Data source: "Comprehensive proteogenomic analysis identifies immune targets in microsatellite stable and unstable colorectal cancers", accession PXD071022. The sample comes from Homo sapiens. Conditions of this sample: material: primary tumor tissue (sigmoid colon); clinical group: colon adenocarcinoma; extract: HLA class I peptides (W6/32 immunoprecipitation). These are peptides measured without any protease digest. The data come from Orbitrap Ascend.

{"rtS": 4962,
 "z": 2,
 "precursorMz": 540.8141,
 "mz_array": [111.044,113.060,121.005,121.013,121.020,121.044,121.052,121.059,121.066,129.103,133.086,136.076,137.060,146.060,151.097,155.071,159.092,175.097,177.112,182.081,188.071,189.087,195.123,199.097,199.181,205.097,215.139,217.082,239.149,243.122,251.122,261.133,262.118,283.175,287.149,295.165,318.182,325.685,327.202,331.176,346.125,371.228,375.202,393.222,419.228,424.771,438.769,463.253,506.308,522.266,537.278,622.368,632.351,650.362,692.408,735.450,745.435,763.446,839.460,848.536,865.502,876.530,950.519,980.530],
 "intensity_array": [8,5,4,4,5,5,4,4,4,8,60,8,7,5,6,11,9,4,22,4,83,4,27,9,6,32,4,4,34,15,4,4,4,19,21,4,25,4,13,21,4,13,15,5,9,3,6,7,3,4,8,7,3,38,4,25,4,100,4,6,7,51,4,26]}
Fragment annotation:
m/z 205.097: y1 +W
m/z 318.182: y2 +I
m/z 865.502: y7
m/z 537.278: b5
m/z 650.362: b6 +I
m/z 325.685: b6^2+
m/z 763.446: b7 +I
m/z 876.530: b8 +I
m/z 438.769: b8^2+
m/z 632.351: b6-18
m/z 745.435: b7-18
m/z 622.368: a6
m/z 735.450: a7
m/z 848.536: a8
m/z 159.092: Imm-W
Rank 1: KSHPSIIIW
Probability: 0.60
Not ruled out: KEHAAIILW (0.30)
The evidence is split between these peptides.